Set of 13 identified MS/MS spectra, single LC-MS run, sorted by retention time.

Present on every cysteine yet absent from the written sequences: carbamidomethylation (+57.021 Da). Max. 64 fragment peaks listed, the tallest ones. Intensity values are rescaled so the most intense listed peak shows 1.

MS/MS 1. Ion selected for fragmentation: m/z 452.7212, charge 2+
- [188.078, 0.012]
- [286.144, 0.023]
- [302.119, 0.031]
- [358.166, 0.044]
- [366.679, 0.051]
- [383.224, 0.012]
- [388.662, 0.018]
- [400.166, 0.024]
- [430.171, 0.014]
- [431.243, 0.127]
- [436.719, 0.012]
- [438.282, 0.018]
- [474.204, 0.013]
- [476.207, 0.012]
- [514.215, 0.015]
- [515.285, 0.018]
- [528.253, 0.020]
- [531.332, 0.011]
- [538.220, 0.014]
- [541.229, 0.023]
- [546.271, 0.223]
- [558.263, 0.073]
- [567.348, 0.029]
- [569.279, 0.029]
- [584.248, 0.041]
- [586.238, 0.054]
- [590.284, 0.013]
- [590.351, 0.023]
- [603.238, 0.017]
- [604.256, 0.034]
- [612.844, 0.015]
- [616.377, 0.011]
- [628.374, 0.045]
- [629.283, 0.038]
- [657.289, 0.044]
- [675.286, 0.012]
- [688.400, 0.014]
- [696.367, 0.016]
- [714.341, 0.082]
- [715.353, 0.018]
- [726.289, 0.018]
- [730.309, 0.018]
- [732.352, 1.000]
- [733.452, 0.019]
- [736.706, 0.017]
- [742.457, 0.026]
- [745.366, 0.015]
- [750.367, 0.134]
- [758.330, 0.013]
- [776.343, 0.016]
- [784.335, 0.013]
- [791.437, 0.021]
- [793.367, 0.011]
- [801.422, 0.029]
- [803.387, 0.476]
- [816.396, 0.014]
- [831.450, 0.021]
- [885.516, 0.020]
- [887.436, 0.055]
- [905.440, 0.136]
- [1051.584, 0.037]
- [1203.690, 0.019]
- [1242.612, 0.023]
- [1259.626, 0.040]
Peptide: TAWDFHK
Est. probability: 99%
Assignments:
358.166  y5-NH3++
366.679  y5++
400.166  int(DFH)
431.243  y3+
474.204  b4+
546.271  y4+
714.341  y5-H2O+
732.352  y5+
758.330  b6+
803.387  y6+

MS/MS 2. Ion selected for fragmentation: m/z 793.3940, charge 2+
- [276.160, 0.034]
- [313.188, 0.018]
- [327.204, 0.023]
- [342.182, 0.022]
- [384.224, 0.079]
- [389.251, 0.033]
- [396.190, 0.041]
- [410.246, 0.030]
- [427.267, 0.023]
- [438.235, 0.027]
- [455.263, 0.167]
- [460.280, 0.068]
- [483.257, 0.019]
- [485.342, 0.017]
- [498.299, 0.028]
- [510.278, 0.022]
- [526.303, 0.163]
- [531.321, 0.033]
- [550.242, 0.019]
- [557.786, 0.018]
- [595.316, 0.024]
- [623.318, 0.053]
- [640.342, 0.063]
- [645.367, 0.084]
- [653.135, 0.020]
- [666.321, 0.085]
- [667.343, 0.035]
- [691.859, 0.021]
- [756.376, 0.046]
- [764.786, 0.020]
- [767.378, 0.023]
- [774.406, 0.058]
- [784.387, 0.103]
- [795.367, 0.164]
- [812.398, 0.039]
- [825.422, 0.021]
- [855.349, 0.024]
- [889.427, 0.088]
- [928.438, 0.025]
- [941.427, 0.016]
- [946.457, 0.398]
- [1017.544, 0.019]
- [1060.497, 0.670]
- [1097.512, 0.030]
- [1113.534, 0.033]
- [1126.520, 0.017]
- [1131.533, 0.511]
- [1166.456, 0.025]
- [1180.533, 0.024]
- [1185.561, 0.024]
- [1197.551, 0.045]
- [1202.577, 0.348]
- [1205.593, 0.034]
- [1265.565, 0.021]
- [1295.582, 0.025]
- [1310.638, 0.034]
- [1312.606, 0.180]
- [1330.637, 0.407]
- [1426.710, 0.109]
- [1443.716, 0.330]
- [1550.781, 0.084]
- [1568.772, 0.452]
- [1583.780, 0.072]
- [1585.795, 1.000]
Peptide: AALQAANGDENAAIEK
Est. probability: 99%
Assignments:
276.160  y2+
313.188  int(ALQ)
384.224  b4+
427.267  a5+
438.235  b5-NH3+
455.263  b5+
460.280  y4+
526.303  b6+
531.321  y5+
623.318  b7-NH3+
640.342  b7+
645.367  y6+
774.406  y7+
784.387  p-H2O++
795.367  b9-NH3+
812.398  b9+
889.427  y8+
928.438  y9-H2O+
941.427  b10+
946.457  y9+
1060.497  y10+
1113.534  y11-H2O+
1126.520  b12+
1131.533  y11+
1180.533  b13-NH3+
1185.561  y12-NH3+
1197.551  b13+
1202.577  y12+
1310.638  b14+
1312.606  y13-H2O+
1330.637  y13+
1426.710  y14-NH3+
1443.716  y14+
1585.795  p+

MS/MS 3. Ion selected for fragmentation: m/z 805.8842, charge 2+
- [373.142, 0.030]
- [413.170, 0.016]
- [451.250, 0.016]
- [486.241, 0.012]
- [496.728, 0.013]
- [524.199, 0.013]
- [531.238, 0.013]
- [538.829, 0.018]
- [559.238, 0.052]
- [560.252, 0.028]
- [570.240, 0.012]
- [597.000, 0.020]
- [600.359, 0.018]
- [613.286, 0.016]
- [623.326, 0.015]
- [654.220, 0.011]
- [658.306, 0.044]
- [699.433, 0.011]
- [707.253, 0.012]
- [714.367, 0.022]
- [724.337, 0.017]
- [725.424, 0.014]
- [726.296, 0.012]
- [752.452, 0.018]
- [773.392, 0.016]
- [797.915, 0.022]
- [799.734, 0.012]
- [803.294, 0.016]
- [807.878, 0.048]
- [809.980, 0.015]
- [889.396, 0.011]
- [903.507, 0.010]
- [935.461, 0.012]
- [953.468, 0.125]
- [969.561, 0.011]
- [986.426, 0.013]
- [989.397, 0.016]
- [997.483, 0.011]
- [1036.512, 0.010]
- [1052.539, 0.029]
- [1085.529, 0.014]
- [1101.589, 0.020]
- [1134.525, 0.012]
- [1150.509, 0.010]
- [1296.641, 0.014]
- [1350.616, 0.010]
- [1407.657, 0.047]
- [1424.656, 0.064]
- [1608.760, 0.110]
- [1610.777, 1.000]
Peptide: SVQDEVPELHSENK
Est. probability: 90%
Assignments:
413.170  b4-NH3+
531.238  a5+
559.238  b5+
658.306  b6+
935.461  y8-H2O+
953.468  y8+
997.483  b9+
1052.539  y9+
1134.525  b10+
1350.616  b12+
1407.657  y12-NH3+
1424.656  y12+

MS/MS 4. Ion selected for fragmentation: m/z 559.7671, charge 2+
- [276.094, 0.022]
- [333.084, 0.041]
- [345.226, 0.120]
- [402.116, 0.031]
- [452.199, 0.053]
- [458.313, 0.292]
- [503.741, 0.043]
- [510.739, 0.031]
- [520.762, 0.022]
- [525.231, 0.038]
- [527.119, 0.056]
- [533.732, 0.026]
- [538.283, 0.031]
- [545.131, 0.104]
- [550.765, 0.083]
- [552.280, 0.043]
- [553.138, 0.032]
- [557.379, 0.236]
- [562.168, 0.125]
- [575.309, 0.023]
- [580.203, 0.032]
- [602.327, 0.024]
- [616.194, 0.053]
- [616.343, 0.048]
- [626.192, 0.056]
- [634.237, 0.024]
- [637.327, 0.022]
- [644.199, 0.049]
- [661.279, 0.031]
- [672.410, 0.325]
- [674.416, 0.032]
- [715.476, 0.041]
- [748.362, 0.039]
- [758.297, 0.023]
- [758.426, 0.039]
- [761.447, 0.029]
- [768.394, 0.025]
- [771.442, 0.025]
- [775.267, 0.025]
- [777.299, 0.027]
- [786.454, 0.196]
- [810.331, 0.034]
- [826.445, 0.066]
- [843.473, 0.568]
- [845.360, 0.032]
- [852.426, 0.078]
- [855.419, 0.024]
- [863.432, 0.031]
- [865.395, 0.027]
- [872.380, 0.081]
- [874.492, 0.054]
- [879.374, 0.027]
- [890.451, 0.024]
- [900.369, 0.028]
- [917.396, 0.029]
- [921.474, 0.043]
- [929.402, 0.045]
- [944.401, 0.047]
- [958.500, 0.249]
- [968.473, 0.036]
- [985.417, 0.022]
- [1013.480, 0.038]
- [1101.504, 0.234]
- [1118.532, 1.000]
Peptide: CDGNDVLAVR
Est. probability: 99%
Assignments:
333.084  b3+
345.226  y3+
458.313  y4+
545.131  b5-NH3+
550.765  p-H2O++
557.379  y5+
562.168  b5+
644.199  b6-NH3+
672.410  y6+
786.454  y7+
826.445  y8-NH3+
843.473  y8+
845.360  b8+
944.401  b9+
958.500  y9+
1118.532  p+

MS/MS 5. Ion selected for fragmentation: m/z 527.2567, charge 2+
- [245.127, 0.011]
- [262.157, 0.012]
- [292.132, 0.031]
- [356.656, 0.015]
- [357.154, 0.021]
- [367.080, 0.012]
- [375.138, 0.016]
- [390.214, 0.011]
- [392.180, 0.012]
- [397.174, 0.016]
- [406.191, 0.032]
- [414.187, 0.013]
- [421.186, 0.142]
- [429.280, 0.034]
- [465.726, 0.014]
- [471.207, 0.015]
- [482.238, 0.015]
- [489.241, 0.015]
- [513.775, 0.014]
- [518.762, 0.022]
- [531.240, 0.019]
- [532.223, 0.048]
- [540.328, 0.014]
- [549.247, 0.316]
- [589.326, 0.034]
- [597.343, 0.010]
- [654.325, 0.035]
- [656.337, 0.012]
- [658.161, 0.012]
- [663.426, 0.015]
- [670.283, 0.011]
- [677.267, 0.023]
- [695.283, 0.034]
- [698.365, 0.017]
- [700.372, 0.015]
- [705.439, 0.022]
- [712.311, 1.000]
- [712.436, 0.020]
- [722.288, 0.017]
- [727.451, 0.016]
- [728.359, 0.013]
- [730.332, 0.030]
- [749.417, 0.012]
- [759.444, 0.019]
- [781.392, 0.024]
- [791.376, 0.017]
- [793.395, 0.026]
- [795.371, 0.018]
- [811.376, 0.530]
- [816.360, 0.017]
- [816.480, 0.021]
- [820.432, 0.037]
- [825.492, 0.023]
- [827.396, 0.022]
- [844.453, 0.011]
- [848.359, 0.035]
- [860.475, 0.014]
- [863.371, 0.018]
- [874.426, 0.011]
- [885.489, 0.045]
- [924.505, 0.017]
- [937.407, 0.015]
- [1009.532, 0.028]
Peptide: ELVYQMDR
Est. probability: 99%
Assignments:
356.656  y5++
406.191  y6++
421.186  y3+
531.240  y4-H2O+
532.223  y4-NH3+
549.247  y4+
695.283  y5-NH3+
712.311  y5+
811.376  y6+

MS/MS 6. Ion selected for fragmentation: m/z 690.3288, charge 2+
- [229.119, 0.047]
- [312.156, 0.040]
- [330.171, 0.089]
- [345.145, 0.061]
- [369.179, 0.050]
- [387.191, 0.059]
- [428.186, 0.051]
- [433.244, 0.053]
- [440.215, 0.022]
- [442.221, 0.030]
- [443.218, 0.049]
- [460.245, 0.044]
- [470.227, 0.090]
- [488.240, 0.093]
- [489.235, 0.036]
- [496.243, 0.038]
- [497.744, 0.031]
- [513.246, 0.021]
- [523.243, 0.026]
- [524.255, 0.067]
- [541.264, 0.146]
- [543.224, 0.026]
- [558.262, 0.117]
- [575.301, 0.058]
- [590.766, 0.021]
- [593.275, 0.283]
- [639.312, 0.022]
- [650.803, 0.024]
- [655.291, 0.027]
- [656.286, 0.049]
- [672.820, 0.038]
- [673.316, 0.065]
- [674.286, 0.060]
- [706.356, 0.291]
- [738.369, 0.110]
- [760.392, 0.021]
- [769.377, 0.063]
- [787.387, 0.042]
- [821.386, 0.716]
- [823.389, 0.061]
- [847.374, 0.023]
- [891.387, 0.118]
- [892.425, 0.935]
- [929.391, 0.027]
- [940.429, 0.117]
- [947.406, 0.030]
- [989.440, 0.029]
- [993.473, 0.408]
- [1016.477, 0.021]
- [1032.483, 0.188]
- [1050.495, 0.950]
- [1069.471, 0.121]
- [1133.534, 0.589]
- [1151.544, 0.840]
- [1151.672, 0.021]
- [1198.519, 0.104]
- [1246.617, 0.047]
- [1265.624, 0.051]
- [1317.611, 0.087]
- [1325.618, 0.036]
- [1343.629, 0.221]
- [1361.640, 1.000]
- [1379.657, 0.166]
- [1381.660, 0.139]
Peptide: DLTGTADICNTAK
Est. probability: 99%
Assignments:
229.119  b2+
312.156  b3-H2O+
330.171  b3+
345.145  int(GTAD)
369.179  b4-H2O+
387.191  b4+
433.244  y4+
460.245  a5+
470.227  b5-H2O+
488.240  b5+
541.264  b6-H2O+
593.275  y5+
656.286  b7-H2O+
706.356  y6+
769.377  b8-H2O+
787.387  b8+
821.386  y7+
892.425  y8+
993.473  y9+
1032.483  y10-H2O+
1050.495  y10+
1133.534  y11-H2O+
1151.544  y11+
1246.617  y12-H2O+
1379.657  p+

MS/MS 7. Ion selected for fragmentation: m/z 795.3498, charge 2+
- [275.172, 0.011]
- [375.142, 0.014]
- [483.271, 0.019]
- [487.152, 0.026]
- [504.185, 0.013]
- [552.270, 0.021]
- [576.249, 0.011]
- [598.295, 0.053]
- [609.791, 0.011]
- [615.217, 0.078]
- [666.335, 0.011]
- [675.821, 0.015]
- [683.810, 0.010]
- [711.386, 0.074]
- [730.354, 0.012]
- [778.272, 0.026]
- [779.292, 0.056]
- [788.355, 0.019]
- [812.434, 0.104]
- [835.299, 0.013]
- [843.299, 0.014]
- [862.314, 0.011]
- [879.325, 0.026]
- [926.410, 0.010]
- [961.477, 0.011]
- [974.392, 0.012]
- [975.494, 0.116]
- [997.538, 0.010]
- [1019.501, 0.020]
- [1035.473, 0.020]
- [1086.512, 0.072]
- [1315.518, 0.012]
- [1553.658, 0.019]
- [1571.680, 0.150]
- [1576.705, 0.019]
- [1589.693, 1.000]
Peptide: (pyro)-QEMDQYTIDAHQK
Est. probability: 99%
Assignments:
275.172  y2+
483.271  y4+
487.152  b4+
552.270  y9++
598.295  y5+
609.791  y10++
615.217  b5+
711.386  y6+
778.272  b6+
812.434  y7+
879.325  b7+
974.392  b8-H2O+
975.494  y8+
1086.512  y9-NH3+
1315.518  b11+
1589.693  p+

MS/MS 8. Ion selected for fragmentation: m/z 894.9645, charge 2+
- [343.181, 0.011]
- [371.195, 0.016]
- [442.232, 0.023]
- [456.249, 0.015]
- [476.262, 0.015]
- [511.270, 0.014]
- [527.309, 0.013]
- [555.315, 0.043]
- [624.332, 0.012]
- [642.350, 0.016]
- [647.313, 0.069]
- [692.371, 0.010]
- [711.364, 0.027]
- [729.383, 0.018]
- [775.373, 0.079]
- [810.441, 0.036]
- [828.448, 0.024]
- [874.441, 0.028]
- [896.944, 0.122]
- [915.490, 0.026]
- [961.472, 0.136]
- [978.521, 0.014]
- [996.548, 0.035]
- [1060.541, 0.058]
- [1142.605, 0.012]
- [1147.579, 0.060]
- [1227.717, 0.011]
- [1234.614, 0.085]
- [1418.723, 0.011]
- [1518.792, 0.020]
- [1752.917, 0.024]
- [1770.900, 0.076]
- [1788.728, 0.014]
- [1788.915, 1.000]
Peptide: VGDVALSSVSVQGNAGSGGK
Est. probability: 90%
Assignments:
371.195  b4+
442.232  b5+
555.315  b6+
624.332  b7-H2O+
642.350  b7+
647.313  y8+
711.364  b8-H2O+
729.383  b8+
775.373  y9+
810.441  b9-H2O+
828.448  b9+
874.441  y10+
915.490  b10+
961.472  y11+
996.548  b11-H2O+
1060.541  y12+
1142.605  b12+
1147.579  y13+
1234.614  y14+
1418.723  y16+
1788.915  p+

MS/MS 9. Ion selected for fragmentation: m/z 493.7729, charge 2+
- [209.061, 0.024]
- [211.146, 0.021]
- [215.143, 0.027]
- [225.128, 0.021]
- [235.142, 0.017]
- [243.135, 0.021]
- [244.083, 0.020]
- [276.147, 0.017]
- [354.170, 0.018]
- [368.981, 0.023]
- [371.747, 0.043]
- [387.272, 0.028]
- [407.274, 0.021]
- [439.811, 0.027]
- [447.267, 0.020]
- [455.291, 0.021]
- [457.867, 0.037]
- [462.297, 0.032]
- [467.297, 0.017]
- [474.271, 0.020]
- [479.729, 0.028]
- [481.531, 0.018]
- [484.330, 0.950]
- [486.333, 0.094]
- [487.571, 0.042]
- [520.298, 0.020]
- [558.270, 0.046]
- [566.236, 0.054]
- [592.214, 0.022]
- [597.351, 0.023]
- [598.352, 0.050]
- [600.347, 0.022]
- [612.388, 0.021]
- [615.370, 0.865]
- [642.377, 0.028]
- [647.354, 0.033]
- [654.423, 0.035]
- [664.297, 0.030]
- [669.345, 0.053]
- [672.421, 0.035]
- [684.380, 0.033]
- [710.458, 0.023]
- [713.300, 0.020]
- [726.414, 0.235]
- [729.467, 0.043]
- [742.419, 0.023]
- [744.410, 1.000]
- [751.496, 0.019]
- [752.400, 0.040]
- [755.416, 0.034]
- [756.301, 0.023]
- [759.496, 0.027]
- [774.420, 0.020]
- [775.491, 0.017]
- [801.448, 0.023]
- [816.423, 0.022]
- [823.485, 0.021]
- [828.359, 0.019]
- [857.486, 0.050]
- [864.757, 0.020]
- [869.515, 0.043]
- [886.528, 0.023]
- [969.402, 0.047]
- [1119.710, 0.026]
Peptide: ELEMPVIR
Est. probability: 99%
Assignments:
215.143  a2+
243.135  b2+
354.170  b3-H2O+
387.272  y3+
467.297  y4-NH3+
484.330  y4+
615.370  y5+
744.410  y6+
857.486  y7+

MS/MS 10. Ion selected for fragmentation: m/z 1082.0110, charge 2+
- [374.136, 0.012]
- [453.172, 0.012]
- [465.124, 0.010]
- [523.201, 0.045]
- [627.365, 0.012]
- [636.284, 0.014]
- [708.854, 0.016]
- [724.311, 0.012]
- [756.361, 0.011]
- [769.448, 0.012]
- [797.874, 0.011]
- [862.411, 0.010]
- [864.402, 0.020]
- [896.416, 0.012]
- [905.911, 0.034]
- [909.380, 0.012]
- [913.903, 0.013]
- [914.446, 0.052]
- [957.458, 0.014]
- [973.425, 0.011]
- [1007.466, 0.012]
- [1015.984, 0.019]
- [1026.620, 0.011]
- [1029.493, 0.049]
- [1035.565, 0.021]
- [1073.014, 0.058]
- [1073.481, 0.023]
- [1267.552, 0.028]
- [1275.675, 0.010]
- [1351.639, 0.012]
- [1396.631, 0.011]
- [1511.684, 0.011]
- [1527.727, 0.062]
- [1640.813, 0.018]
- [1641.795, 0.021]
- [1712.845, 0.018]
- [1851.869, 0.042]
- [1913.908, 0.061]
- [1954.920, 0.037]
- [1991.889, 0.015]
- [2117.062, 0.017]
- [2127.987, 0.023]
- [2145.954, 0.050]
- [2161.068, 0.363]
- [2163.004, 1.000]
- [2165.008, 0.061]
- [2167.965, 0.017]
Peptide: FYTQLNEQM(ox)KDLIADSGSS
Est. probability: 90%
Assignments:
523.201  y6+
636.284  y7+
864.402  y9+
896.416  b7+
957.458  b16++
1007.466  b8-NH3+
1029.493  b18++
1073.014  p-H2O++
1073.481  p-NH3++
1396.631  y13+
1527.727  b12+
1640.813  b13+
1913.908  b16+
2163.004  p+

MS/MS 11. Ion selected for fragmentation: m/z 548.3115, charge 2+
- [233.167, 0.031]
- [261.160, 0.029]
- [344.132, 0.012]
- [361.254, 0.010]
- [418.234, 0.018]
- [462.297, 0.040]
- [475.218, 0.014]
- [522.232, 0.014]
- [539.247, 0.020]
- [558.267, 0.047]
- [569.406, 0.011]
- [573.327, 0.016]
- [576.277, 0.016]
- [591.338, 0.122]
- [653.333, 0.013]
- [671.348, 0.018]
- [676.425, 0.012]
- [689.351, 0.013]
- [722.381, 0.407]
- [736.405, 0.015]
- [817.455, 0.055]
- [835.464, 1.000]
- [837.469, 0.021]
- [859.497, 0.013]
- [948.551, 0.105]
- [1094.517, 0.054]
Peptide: FIIMETTLK
Est. probability: 99%
Assignments:
233.167  a2+
261.160  b2+
418.234  y7++
462.297  y4+
573.327  y5-H2O+
591.338  y5+
722.381  y6+
817.455  y7-H2O+
835.464  y7+
948.551  y8+

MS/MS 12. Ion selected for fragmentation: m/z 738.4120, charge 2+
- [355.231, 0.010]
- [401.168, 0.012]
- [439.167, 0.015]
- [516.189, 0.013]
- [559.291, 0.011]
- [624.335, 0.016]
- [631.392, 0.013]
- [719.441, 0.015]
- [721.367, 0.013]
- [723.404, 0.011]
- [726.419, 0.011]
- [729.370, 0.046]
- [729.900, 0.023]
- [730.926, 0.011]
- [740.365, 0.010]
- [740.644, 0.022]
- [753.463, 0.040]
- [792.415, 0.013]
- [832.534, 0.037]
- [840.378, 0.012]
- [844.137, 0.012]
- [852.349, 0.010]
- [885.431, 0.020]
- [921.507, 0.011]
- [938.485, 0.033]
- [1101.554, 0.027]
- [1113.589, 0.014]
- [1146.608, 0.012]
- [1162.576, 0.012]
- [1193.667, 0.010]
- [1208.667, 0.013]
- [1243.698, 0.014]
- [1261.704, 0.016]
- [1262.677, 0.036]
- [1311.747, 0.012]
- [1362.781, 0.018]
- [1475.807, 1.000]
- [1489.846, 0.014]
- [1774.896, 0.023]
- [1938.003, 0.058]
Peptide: DVDADKLQLFLAK
Est. probability: 90%
Assignments:
401.168  b4+
516.189  b5+
719.441  y6+
729.900  p-NH3++
832.534  y7+
885.431  b8+
1243.698  y11-H2O+
1261.704  y11+
1475.807  p+

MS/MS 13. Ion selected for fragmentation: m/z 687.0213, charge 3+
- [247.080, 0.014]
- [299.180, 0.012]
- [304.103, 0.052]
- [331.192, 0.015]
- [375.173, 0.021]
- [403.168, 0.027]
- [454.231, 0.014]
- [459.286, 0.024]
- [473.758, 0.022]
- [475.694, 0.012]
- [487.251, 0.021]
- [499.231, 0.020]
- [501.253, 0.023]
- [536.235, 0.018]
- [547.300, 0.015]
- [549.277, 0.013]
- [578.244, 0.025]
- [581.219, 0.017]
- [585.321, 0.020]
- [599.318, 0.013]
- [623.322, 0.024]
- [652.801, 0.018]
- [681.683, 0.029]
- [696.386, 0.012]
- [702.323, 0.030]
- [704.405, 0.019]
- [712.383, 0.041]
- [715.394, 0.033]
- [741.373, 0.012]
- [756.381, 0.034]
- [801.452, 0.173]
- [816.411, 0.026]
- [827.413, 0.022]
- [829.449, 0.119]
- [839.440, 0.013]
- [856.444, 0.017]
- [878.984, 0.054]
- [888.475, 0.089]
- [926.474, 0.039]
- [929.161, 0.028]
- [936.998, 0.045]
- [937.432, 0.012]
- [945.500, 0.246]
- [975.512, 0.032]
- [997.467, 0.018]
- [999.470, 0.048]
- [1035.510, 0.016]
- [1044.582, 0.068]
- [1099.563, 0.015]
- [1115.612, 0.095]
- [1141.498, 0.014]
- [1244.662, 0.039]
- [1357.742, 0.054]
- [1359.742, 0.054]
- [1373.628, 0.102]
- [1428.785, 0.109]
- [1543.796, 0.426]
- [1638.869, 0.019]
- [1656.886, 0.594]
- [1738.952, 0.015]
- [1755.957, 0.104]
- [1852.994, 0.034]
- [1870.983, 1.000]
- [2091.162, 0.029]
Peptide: GMDVLDAIEAVGSPSGTPSKK
Est. probability: 99%
Assignments:
304.103  b3+
375.173  a4+
403.168  b4+
459.286  y4+
702.323  b7+
704.405  y7+
801.452  y8+
888.475  y9+
945.500  y10+
997.467  b10-H2O+
1044.582  y11+
1115.612  y12+
1244.662  y13+
1357.742  y14+
1428.785  y15+
1543.796  y16+
1638.869  y17-H2O+
1656.886  y17+
1738.952  y18-NH3+
1755.957  y18+
1852.994  y19-H2O+
1870.983  y19+

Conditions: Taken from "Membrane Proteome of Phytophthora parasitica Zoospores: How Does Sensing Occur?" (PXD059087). In terms of species, the sample is from Phytophthora nicotianae. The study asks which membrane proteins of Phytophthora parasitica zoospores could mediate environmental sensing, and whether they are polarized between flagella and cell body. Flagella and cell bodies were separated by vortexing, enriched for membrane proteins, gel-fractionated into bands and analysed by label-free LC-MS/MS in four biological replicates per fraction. Conditions of this sample: material: zoospore flagella membrane fraction; time: zoospore stage; medium: V8 liquid medium, then 2% water agar for 7 days, zoospores released in water; extract: membrane-enriched (Mem-PER), SDS-PAGE gel band in-gel tryptic digest. Digestion was done with trypsin. Spectrometer: timsTOF Pro.